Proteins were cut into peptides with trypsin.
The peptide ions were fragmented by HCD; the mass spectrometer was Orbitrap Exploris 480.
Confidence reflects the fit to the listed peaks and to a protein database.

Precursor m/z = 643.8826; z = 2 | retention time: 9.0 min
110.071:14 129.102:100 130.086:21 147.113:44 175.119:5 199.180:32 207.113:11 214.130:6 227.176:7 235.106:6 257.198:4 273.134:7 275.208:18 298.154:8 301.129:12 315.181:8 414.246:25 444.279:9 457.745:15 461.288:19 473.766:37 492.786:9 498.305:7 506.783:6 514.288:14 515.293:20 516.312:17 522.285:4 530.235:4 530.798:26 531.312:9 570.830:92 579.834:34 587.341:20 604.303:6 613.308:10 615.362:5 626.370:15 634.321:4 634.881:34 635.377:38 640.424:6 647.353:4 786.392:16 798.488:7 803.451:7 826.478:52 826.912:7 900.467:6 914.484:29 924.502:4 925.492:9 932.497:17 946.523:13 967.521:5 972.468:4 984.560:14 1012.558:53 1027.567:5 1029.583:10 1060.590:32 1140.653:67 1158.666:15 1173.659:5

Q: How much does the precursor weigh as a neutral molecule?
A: Neutral mass = 2 × (m/z − 1.00728) = 1285.751 Da.

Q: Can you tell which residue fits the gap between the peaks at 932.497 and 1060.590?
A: A gap of 128.093 fits lysine (K), residue mass 128.095.

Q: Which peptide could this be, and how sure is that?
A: LLKERGEWKK [confident]

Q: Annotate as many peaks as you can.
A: y1-H2O (129.102); y1-NH3 (130.086); y1 (147.113); a2 (199.180); internal RG (214.130); b2 (227.176); y2-H2O (257.198); y2 (275.208); internal WK (315.181); internal KER (414.246); y7-H2O²⁺ (457.745); y3 (461.288); b8²⁺ (506.783); y8-NH3²⁺ (522.285); y8²⁺ (530.798); b9²⁺ (570.830); y9²⁺ (587.341); p-H2O²⁺ (634.881); p-H2O²⁺ iso1 (635.377); y5 (647.353); a7 (798.488); y6 (803.451); b7 (826.478); y7-H2O (914.484); y7 (932.497); a8 (984.560); b8 (1012.558); y8 (1060.590); b9 (1140.653)

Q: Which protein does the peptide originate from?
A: Small basic protein (Amuc_0243, B2UMD7), residues 28 to 37.